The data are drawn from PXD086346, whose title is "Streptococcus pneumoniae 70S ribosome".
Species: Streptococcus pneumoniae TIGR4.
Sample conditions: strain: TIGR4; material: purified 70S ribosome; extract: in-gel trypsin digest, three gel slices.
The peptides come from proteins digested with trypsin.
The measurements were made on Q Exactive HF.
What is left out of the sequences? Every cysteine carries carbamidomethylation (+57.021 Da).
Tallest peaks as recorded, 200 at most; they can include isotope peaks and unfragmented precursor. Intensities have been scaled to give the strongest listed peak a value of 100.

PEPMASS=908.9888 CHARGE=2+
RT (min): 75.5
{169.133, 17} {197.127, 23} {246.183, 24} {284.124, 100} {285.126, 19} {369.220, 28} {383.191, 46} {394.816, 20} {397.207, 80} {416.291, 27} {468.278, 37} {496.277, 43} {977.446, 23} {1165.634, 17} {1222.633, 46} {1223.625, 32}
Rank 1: VPGEIVGADTFSDIAVVK
How sure: 0.90
Modifications: none
Chemical formula: C82H133N19O27
Share of listed intensity explained: 76%
Protein's organism: Streptococcus pneumoniae
Peak labels:
| m/z | ion |
|---|---|
| 169.13 | a2 |
| 197.13 | b2 |
| 246.18 | y2 |
| 284.12 | int PGE |
| 285.13 | int PGE isotope |
| 383.19 | b4 |
| 397.21 | int PGEI |
| 416.29 | y4 |
| 496.28 | b5 |
| 1165.63 | y11 |
| 1222.63 | y12 |